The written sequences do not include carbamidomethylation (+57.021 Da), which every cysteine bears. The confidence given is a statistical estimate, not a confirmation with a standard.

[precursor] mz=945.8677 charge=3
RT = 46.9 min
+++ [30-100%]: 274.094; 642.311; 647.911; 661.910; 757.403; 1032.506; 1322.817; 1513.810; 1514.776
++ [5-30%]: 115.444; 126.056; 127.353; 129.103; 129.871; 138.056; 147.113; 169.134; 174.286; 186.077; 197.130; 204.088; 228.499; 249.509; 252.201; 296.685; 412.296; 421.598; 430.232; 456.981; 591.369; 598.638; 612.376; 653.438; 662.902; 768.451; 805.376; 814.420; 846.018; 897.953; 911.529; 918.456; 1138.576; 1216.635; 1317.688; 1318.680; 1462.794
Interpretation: KGILQLDKVDVIPVTAINLYPDGPEK 98%
Molecular formula: C130H215N31O39 | Matched intensity: 55% | From protein: Glycoprotein integral membrane protein 1 (GINM1, Q9NU53) | Position in protein: 294-319 | Taxon: Homo sapiens | Order taken from the database: K1-L4, Q5-L6, K8-I12, P13-V14, P21-D22, G23-E25
Assigned peaks: 642.311: y6 | 1513.810: y14 | 1032.506: y9 | 1322.817: b12 | 661.910: b12^2 | 757.403: y14^2 | 430.232: y4 | 1317.688: y12 | 805.376: y7 | 768.451: b7 | 412.296: b4 | 1216.635: y11 | 846.018: b16^2 | 918.456: y8 | 197.130: internal PV | 653.438: b6 | 169.134: internal PV-28 | 147.113: y1 | 129.103: y1-18

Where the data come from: This sample is of Homo sapiens origin. The method of fragmentation was HCD.